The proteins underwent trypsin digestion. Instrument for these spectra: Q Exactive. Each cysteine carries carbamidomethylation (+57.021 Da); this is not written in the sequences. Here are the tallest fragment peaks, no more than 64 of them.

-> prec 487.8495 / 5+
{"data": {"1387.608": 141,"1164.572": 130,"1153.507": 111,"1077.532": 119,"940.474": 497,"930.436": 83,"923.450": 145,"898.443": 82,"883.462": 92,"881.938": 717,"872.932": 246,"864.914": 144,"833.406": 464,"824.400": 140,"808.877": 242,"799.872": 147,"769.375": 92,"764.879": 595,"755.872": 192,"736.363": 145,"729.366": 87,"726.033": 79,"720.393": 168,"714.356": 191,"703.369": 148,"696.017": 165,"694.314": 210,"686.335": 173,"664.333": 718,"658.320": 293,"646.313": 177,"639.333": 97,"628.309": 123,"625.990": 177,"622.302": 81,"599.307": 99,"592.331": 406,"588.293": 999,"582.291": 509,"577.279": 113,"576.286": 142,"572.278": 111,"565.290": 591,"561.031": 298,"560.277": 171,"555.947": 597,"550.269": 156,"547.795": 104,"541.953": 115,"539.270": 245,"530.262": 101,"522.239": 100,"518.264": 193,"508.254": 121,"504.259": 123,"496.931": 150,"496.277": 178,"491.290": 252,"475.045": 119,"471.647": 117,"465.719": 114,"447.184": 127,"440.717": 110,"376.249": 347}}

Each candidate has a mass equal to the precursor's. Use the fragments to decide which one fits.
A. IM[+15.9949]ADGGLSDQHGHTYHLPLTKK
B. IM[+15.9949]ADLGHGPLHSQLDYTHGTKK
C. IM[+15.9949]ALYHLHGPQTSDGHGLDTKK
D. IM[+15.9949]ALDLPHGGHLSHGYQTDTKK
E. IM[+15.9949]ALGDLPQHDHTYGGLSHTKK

D (IM[+15.9949]ALDLPHGGHLSHGYQTDTKK).

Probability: 99%
Assignments: [(376.25, "y3"), (491.29, "y4"), (496.28, "b5-CH4SO"), (518.26, "b15+++"), (530.26, "y9-H2O++"), (539.27, "y9++"), (555.95, "y15+++"), (560.28, "b5"), (588.29, "y16+++"), (592.33, "y5"), (599.31, "internal PHGGHL"), (625.99, "y17+++"), (639.33, "y11++"), (664.33, "y18+++"), (703.37, "y6-NH3"), (720.39, "y6"), (736.36, "y13++"), (755.87, "y14-H2O++"), (764.88, "y14++"), (824.40, "y15-H2O++"), (833.41, "y15++"), (872.93, "y16-H2O++"), (881.94, "y16++"), (883.46, "y7"), (923.45, "y8-NH3"), (940.47, "y8"), (1077.53, "y9"), (1164.57, "y10")]